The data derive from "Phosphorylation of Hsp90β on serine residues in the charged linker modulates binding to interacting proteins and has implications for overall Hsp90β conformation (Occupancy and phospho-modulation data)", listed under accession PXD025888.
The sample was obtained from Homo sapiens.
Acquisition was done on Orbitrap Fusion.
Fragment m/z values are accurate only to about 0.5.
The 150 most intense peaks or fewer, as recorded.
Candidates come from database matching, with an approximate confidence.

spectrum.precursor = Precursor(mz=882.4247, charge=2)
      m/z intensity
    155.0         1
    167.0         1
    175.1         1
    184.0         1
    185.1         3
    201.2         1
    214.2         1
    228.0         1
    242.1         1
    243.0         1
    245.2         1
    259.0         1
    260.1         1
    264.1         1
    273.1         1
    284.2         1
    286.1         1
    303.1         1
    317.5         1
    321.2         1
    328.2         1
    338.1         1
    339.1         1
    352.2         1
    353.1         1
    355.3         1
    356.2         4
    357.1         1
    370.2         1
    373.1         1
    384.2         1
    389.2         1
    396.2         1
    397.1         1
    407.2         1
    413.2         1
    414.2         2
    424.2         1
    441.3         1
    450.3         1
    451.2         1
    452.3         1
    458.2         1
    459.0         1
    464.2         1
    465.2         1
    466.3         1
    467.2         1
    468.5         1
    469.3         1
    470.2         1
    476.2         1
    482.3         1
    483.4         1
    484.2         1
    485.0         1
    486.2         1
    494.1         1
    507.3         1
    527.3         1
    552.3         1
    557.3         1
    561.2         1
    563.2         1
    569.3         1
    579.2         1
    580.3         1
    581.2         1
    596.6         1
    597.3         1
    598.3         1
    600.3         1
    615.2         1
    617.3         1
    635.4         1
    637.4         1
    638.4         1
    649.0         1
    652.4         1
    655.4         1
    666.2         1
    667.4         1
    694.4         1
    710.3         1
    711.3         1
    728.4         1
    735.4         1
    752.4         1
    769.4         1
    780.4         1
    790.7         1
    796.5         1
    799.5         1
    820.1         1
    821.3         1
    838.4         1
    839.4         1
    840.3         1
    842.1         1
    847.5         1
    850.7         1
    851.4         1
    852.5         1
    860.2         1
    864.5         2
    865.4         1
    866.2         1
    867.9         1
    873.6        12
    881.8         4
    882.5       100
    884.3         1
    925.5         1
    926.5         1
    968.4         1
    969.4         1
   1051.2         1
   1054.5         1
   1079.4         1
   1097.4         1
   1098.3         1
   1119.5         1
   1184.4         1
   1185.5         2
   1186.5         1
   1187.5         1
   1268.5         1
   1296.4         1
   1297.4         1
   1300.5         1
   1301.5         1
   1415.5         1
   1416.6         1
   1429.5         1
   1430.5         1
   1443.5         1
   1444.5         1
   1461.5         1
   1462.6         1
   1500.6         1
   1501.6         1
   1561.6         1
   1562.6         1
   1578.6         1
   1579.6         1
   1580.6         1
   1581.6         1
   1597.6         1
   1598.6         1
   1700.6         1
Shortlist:
#1 R[Label:13C(6)15N(4)]PAEDMEEEQAFK[Label:13C(6)15N(2)]R[Label:13C(6)15N(4)] [99%]
Modifications: a heavy SILAC label on R1, a heavy SILAC label on K13 and a heavy SILAC label on R14
Mass error: +2.6 ppm
Protein match: Heterogeneous nuclear ribonucleoprotein K (HNRNPK, P61978)
Organism: Homo sapiens
Residues the ladder does not order: A3-E4, M6-E7, Q10-A11, F12-K13
Interpreted peaks:
185.1 y1
667.4 y5
796.5 y6
925.5 y7
1185.5 y9
1300.5 y10
1500.6 y12
1597.6 y13
799.5 y13++
264.1 b2
464.2 b4
579.2 b5
968.4 b8
1097.4 b9
1296.4 b11
167.0 y1-H2O
450.3 y3-H2O
1580.6 y13-NH3
561.2 b5-H2O
1561.6 b13-H2O
1268.5 a11
873.6 parent-H2O++
465.2 b4 iso1
580.3 b5 iso1
926.5 y7 iso1
969.4 b8 iso1
1098.3 b9 iso1
1186.5 y9 iso1
1297.4 b11 iso1
1301.5 y10 iso1
1501.6 y12 iso1
1562.6 b13-H2O iso1
1581.6 y13-NH3 iso1
1598.6 y13 iso1